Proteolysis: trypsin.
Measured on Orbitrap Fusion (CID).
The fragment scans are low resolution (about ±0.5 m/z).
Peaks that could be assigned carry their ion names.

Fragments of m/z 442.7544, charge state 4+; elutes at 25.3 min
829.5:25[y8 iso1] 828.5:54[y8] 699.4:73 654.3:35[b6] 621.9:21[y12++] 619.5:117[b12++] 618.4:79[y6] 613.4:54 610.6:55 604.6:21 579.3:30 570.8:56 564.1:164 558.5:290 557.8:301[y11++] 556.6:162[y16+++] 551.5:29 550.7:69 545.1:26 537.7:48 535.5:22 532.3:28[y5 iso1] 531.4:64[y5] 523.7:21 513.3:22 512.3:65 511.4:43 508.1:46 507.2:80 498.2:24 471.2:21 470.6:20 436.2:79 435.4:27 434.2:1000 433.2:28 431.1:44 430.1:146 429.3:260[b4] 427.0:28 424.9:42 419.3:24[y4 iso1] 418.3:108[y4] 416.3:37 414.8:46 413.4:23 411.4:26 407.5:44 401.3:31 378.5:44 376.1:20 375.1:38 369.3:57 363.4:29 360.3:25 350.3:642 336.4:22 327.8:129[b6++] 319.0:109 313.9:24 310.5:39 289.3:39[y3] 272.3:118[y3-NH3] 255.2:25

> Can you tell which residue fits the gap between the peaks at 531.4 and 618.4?
The observed gap, 87.0, agrees with the residue mass of serine (S), 87.0.

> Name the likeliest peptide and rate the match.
{"TGRNPQTGKPISIEAAK": "very high, 99%"}

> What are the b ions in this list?
b4, b6 and b12.

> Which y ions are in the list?
y3, y4, y5, y6, y8, y11, y12 and y16.

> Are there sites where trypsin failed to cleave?
1, namely after R3.